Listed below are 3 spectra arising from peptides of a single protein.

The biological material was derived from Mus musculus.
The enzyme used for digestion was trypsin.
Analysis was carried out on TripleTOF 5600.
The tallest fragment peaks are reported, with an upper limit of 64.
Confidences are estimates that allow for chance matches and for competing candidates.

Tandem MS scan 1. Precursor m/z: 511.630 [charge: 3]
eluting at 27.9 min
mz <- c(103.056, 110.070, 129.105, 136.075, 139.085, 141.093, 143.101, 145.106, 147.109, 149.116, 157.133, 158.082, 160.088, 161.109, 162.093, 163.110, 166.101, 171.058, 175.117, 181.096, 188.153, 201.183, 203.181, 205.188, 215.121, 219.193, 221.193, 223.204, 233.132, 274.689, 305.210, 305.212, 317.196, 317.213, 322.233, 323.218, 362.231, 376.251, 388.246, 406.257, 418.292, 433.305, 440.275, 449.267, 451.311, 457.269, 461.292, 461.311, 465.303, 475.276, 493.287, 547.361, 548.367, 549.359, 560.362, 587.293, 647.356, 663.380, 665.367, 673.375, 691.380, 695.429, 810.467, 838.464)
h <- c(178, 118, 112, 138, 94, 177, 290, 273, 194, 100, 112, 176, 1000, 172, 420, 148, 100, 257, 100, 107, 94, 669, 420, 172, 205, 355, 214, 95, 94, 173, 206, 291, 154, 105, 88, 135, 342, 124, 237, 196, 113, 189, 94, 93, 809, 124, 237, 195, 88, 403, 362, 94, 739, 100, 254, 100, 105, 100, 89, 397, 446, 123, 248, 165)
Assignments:
274.689 y2++
305.210 tag ion
406.257 b1+
433.305 y1-H2O+
451.311 y1+
465.303 a2+
475.276 b2-H2O+
493.287 b2+
548.367 y2+
673.375 b4-H2O+
691.380 b4+
695.429 y3+
838.464 b5+
Match: (itraq8)-TSPTFFPK(itraq8) (99%)

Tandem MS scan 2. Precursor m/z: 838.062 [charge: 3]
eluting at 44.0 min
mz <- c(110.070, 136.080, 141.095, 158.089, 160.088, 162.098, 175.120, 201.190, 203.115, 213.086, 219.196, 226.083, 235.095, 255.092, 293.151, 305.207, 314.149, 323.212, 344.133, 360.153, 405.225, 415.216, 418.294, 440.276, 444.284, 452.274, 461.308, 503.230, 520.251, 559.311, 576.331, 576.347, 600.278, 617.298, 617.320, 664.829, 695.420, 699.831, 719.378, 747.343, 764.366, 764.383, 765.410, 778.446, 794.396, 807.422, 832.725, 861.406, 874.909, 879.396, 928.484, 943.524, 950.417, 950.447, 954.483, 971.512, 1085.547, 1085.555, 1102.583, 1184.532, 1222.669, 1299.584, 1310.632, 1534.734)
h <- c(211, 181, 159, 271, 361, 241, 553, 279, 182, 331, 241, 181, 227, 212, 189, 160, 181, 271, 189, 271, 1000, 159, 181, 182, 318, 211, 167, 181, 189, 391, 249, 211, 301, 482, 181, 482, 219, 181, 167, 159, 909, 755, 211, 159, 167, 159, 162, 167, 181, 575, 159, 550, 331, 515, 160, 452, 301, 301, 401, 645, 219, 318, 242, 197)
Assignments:
158.089 y1-NH3+
175.120 y1+
203.115 y3++
213.086 internal-PD
360.153 internal-DFP
405.225 y3+
461.308 b1+
503.230 y4-NH3+
520.251 y4+
559.311 b2-NH3+
576.347 b2+
600.278 y5-NH3+
617.298 y5+
664.829 b8++
695.420 a3+
699.831 b9-NH3++
747.343 y6-NH3+
764.383 y6+
807.422 b4-NH3+
861.406 y7-H2O+
874.909 b12++
879.396 y7+
943.524 a5+
950.447 y8+
954.483 b5-NH3+
971.512 b5+
1085.555 b6+
1184.532 y10+
1299.584 y11+
1310.632 b8-H2O+
Match: (itraq8)-RDFTFNQDSFADFPDMVR (99%)

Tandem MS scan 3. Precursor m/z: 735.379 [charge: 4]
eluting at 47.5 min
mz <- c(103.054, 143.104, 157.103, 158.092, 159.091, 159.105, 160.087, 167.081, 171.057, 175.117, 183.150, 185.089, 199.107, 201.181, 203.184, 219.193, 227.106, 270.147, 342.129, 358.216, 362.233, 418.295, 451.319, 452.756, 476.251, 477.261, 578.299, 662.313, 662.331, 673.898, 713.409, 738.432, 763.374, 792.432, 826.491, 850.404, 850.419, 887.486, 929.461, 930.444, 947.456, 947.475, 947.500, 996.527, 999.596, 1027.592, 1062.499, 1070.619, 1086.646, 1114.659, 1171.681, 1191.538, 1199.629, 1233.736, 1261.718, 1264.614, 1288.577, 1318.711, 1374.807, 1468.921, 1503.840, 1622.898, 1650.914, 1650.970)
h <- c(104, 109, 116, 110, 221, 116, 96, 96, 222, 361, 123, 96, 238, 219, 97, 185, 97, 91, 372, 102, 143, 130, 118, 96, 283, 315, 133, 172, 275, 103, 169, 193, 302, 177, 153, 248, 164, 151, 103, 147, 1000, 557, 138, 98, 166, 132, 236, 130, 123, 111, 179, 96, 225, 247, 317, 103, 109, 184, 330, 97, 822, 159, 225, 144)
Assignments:
158.092 y1-NH3+
159.091 Imm-W
175.117 y1+
342.129 internal-PED
362.233 b1+
452.756 b6++
476.251 y4+
477.261 b2+
578.299 b3+
662.331 y5+
763.374 y6+
850.404 y7+
887.486 b6-NH3+
929.461 y8-H2O+
930.444 y8-NH3+
947.456 y8+
996.527 b15++
1062.499 y9+
1114.659 b8+
1191.538 y10+
1261.718 b9+
1288.577 y11+
1374.807 b10+
1503.840 b11+
1650.914 b12+
Match: (itraq8)-GDTVARPLFLEFPEDPSTWSVDR (99%)

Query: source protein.
Lysosomal alpha-glucosidase (Gaa, P70699).

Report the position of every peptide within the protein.
TSPTFFPK (155-162), RDFTFNQDSFADFPDMVR (412-429), GDTVARPLFLEFPEDPSTWSVDR (720-742).

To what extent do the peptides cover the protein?
The sequence coverage is 49 of 953 residues, equal to 5%.